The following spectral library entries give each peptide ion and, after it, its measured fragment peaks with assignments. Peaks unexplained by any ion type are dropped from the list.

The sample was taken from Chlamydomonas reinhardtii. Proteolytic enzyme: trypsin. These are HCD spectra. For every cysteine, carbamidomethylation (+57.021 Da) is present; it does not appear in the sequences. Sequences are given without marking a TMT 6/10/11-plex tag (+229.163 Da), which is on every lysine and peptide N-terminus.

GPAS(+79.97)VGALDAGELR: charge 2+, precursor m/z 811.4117
	peak_mz:158.092 y:10.5 annotation:y1-NH3
	peak_mz:175.119 y:53.9 annotation:y1
	peak_mz:230.170 y:32.0 annotation:whole tag
	peak_mz:287.191 y:21.0 annotation:b1
	peak_mz:288.202 y:24.6 annotation:y2
	peak_mz:427.286 y:5.6 annotation:a3
	peak_mz:455.281 y:7.5 annotation:b3
	peak_mz:524.302 y:13.9 annotation:b4-H3PO4
	peak_mz:545.303 y:54.4 annotation:y5
	peak_mz:623.370 y:7.3 annotation:b5-H3PO4
	peak_mz:751.428 y:8.0 annotation:b7-H3PO4
	peak_mz:762.421 y:100.0 annotation:prec-H3PO4^2+
	peak_mz:901.471 y:8.8 annotation:y9
	peak_mz:979.540 y:23.1 annotation:b9-H3PO4
	peak_mz:1000.540 y:6.8 annotation:y10
	peak_mz:1069.562 y:5.8 annotation:y11-H3PO4
	peak_mz:1236.637 y:7.3 annotation:b12-H3PO4
	peak_mz:1237.653 y:8.3 annotation:y13-H3PO4
Match confidence: 0.99

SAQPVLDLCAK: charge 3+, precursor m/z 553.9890
	peak_mz:133.042 y:5.0 annotation:imm(C(cam))
	peak_mz:169.132 y:20.6 annotation:internal PV-CO
	peak_mz:197.127 y:5.0 annotation:internal PV
	peak_mz:230.169 y:42.1 annotation:whole tag
	peak_mz:317.202 y:3.8 annotation:b1
	peak_mz:376.274 y:36.6 annotation:y1
	peak_mz:388.238 y:18.7 annotation:b2
	peak_mz:425.238 y:3.2 annotation:internal PVLD
	peak_mz:447.310 y:34.0 annotation:y2
	peak_mz:488.302 y:12.1 annotation:a3
	peak_mz:516.295 y:100.0 annotation:b3
	peak_mz:607.342 y:22.5 annotation:y3
	peak_mz:684.422 y:10.6 annotation:a5
	peak_mz:712.418 y:13.7 annotation:b5
	peak_mz:720.423 y:4.9 annotation:y4
	peak_mz:931.513 y:3.3 annotation:y6-NH3
	peak_mz:940.526 y:17.1 annotation:b7
Match confidence: 0.99

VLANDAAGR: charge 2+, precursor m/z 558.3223
	peak_mz:112.087 y:20.2 annotation:imm(R-NH3)
	peak_mz:158.092 y:33.4 annotation:y1-NH3
	peak_mz:175.118 y:77.9 annotation:y1
	peak_mz:215.113 y:15.8 annotation:y2-NH3
	peak_mz:230.169 y:100.0 annotation:whole tag
	peak_mz:232.139 y:6.2 annotation:y2
	peak_mz:286.149 y:10.3 annotation:y3-NH3
	peak_mz:301.112 y:6.7 annotation:internal AND
	peak_mz:301.242 y:23.5 annotation:a1
	peak_mz:303.176 y:6.6 annotation:y3
	peak_mz:329.237 y:35.7 annotation:b1
	peak_mz:374.213 y:81.0 annotation:y4
	peak_mz:442.321 y:23.0 annotation:b2
	peak_mz:513.358 y:17.2 annotation:b3
	peak_mz:627.398 y:12.9 annotation:b4
	peak_mz:674.316 y:13.9 annotation:y7
	peak_mz:742.427 y:60.2 annotation:b5
	peak_mz:787.402 y:28.9 annotation:y8
	peak_mz:813.463 y:16.8 annotation:b6
Match confidence: 0.99